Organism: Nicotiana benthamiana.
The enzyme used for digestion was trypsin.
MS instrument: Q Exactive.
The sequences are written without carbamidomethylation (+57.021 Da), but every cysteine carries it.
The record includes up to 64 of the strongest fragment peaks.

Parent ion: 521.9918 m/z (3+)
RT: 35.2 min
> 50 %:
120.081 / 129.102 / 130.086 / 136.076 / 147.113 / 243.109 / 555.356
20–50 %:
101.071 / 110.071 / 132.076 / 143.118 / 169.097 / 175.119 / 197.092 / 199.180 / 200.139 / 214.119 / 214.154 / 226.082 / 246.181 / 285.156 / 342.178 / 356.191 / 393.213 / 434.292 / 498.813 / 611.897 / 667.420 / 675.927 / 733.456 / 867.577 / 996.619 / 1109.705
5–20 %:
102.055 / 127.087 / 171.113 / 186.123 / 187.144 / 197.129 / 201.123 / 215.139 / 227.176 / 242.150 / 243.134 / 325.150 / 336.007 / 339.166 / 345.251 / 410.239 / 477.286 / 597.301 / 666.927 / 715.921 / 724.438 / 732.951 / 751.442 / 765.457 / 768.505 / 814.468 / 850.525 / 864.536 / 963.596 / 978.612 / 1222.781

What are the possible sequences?
VNQLIEVRPGIVVK (confident, 99%)

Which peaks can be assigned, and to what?
129.102 → y1-H2O
147.113 → y1
555.356 → y10 2+
130.086 → y1-NH3
243.109 → NQ internal
611.897 → y11 2+
246.181 → y2
143.118 → GI-CO internal
214.119 → b2
197.092 → b2-NH3
498.813 → y9 2+
101.071 → Imm-Q
434.292 → y8 2+
1109.705 → y10
199.180 → LI-CO internal
996.619 → y9
667.420 → y12-NH3 2+
214.154 → QL-CO internal
675.927 → y12 2+
733.456 → y13 2+ isotope
356.191 → NQL internal
867.577 → y8
342.178 → b3
186.123 → a2
732.951 → y13 2+
325.150 → b3-NH3
724.438 → y13-NH3 2+
666.927 → y12-H2O 2+
345.251 → y3
171.113 → GI internal
242.150 → QL internal
215.139 → IE-CO internal
102.055 → Imm-E
978.612 → y9-H2O
227.176 → LI internal
1222.781 → y11
768.505 → y7
243.134 → IE internal

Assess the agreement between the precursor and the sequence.
Error +1.8 ppm vs. calculated m/z 521.9909.

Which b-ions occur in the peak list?
b2 and b3.